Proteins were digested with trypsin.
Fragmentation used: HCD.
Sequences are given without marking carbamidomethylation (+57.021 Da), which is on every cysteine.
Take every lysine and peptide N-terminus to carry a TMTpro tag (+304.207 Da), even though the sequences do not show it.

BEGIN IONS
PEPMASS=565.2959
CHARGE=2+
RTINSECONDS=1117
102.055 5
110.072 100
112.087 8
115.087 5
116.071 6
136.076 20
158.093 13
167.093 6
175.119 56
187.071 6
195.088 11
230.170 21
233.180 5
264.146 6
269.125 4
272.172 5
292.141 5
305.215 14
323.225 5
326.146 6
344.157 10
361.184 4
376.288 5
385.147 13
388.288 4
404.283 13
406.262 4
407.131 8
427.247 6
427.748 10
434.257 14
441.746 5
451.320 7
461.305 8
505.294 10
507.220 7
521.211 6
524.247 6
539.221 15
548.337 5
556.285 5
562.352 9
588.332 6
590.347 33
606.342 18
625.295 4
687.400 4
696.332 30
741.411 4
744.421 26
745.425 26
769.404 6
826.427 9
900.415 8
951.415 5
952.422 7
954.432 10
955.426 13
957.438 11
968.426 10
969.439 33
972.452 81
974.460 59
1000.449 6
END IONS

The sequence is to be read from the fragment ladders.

From precursor m/z 565.2959 and charge 2+, the neutral mass comes to 1128.577 Da.

Series: y; read from: C-terminus; start: water plus a proton (19.018):
y1 175.119: +156.101 = R
y? 361.184: +186.065 = possibly W, or A + D, or E + G (order not shown)
y? 524.247: +163.063 = Y
y? 625.295: +101.048 = T
y? 696.332: +71.037 = A
From the last y ion to the intact peptide (MH+): 433.25 = E with the terminal +304.21

b series, read from the N-terminus, beginning at a proton (1.007):
b1 434.257: +433.250 = E with the terminal +304.21
b2 505.294: +71.037 = A
b3 606.342: +101.048 = T
b4 769.404: +163.062 = Y
b5 826.427: +57.023 = G
From the last b ion to the whole peptide (MH+, less water): 285.15 = possibly E + R, or V + W (order not shown)

Joining the ladders at b 826.427 and y 175.119: 129.05 = E

The matching peptide is EATYGER; 1128.574 Da is its calculated mass.

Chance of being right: 99%
Fragment annotation:
m/z 102.055: Imm-E
m/z 112.087: Imm-R-NH3
m/z 136.076: Imm-Y
m/z 158.093: y1-NH3
m/z 175.119: y1
m/z 305.215: tag ion
m/z 344.157: y3-NH3
m/z 361.184: y3
m/z 406.262: a1
m/z 434.257: b1
m/z 505.294: b2
m/z 507.220: y4-NH3
m/z 524.247: y4
m/z 556.285: precursor-H2O²⁺
m/z 588.332: b3-H2O
m/z 606.342: b3
m/z 625.295: y5
m/z 696.332: y6
m/z 741.411: a4
m/z 769.404: b4
m/z 826.427: b5